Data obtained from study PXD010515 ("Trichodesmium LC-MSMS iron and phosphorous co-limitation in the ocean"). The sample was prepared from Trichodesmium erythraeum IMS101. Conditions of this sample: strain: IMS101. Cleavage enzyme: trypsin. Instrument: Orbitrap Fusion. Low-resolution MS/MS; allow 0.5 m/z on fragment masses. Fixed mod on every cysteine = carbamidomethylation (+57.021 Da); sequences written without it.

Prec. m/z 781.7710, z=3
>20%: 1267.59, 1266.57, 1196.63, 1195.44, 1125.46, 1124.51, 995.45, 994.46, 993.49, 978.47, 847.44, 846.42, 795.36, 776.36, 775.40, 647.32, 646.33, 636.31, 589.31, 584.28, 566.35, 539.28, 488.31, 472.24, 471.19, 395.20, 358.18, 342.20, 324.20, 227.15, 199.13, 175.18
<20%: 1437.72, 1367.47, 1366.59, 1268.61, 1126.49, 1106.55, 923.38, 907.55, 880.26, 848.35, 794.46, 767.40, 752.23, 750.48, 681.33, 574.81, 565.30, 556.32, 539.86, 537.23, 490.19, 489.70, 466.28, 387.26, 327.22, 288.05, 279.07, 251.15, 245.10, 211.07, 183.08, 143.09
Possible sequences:
* LIDEIPILAVAAMFAEGTTVIR (near certain)
PTMs: none; Formula: C107H179N25O31S; Theoretical neutral mass: 2342.2920 Da; Precursor error: -0.3 ppm; Explained intensity: 65%; Neutral mass: 2342.291 Da; Order taken from the database: none
Matched peaks:
- y1, 175.18
- a2, 199.13
- b2, 227.15
- y2, 288.05
- b3, 342.20
- y3, 387.26
- b4, 471.19
- y4, 488.31
- b9++, 489.70
- b10++, 539.28
- a5, 556.32
- b11++, 574.81
- b5, 584.28
- y5, 589.31
- y6, 646.33
- y6 iso1, 647.32
- b6, 681.33
- y7, 775.40
- y7 iso1, 776.36
- b7, 794.46
- y8, 846.42
- y8 iso1, 847.44
- y17++, 880.26
- b8, 907.55
- b9, 978.47
- y9, 993.49
- y9 iso1, 994.46
- y10-H2O or y21-H2O++, 1106.55
- y10, 1124.51
- y11, 1195.44
- y11 iso1, 1196.63
- y12, 1266.57
- y12 iso1, 1267.59